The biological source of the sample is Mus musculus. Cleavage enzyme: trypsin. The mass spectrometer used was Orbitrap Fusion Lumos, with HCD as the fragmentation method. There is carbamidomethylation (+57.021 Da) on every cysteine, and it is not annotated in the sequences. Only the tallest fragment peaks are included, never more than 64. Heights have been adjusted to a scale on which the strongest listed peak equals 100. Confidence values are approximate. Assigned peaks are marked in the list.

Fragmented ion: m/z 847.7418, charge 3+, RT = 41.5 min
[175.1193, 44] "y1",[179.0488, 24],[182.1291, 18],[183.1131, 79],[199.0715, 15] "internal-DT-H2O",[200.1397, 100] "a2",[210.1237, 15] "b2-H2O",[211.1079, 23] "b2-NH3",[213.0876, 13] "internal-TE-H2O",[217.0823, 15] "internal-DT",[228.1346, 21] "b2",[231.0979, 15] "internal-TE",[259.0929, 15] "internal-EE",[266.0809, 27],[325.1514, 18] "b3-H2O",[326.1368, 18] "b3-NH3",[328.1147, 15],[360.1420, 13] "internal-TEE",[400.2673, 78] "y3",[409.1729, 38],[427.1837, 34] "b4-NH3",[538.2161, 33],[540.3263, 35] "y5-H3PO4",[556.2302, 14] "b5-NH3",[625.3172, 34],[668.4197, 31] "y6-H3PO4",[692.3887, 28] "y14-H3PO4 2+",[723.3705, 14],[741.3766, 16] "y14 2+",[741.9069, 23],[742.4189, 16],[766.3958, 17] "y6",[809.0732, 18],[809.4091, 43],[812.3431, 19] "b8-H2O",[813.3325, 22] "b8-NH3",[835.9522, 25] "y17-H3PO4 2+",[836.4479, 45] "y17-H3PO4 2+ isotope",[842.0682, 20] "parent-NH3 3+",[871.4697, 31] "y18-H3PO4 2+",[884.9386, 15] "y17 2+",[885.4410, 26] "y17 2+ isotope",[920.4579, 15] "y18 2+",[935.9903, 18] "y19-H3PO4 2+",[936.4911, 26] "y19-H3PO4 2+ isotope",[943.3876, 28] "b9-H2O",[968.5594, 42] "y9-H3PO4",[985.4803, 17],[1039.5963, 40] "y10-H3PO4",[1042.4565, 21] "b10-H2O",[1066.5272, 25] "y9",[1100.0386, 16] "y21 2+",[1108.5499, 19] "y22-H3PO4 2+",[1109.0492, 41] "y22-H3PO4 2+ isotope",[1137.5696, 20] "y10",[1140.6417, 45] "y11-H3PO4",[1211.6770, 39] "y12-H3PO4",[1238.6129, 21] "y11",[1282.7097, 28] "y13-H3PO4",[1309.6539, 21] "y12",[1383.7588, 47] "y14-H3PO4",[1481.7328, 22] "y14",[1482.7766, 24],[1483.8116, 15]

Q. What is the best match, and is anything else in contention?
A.
#1 QVDTEEAGMVTAATASNVKAS[+79.9663]PKR, probability 99%

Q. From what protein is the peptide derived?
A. PC4 and SFRS1-interacting protein (Psip1, Q99JF8), residues 156 to 179.

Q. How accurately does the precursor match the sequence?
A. By calculation the m/z is 847.7387, which means an error of +3.7 ppm.

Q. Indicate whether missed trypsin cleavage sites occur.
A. 2: after K19 and K23.